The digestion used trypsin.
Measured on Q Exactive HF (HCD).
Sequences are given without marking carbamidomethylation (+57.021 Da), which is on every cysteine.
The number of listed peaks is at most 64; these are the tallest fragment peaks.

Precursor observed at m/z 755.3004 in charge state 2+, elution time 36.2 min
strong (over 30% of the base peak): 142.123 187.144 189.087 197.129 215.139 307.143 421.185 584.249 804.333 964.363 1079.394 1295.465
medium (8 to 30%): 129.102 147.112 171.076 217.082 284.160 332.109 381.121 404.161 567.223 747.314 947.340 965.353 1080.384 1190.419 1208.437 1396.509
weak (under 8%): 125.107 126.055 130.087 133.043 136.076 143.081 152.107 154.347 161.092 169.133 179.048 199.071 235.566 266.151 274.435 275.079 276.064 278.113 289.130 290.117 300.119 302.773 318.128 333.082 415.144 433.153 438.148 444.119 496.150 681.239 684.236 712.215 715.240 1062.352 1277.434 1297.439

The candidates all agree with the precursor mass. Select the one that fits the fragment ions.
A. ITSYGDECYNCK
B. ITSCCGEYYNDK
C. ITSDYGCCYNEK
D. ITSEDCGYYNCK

D

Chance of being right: 99%
Peak identities:
- a2, 187.144
- y10, 1295.465
- y4, 584.249
- y7, 964.363
- y8, 1079.394
- y6, 804.333
- y3, 421.185
- y2, 307.143
- b2, 215.139
- internal TS, 189.087
- b2-18, 197.129
- internal SE, 217.082
- b3-18, 284.160
- y11, 1396.509
- y5, 747.314
- y9, 1208.437
- y3-17, 404.161
- y4-17, 567.223
- internal SED, 332.109
- internal TS-18, 171.076
- y1-18, 129.102
- y1, 147.112
- internal CGY, 381.121
- y7-17, 947.340
- y9-18, 1190.419
- internal TSED, 433.153
- internal SE-18, 199.071
- internal DC, 276.064
- internal NC, 275.079
- internal TS-28, 161.092
- y1-17, 130.087
- immonium Y, 136.076
- internal TSE-18, 300.119
- internal YN, 278.113
- immonium C(cam), 133.043
- internal DCGY, 496.150
- y2-18, 289.130
- internal TSE, 318.128
- y2-17, 290.117